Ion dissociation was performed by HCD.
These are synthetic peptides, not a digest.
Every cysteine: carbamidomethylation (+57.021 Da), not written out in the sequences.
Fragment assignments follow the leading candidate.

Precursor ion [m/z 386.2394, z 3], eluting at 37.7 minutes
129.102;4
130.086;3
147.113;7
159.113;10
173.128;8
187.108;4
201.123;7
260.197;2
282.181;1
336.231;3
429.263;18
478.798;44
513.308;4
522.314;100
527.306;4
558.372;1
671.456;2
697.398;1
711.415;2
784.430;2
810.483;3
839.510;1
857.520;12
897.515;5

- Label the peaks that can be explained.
  - 147.113: y1
- 260.197: y2
- 558.372: y5
- 671.456: y6
- 336.231: y6^2
- 857.520: y8
- 429.263: y8^2
- 478.798: y9^2
- 522.314: y10^2
- 201.123: b2
- 897.515: b9
- 129.102: y1-18
- 130.086: y1-17
- 839.510: y8-18
- 513.308: y10-18^2
- 282.181: b3-18
- 173.128: a2
- 159.113: internal SV-28
- 187.108: internal SV

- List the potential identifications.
  ISVGELRAALK
Probability correct: 99%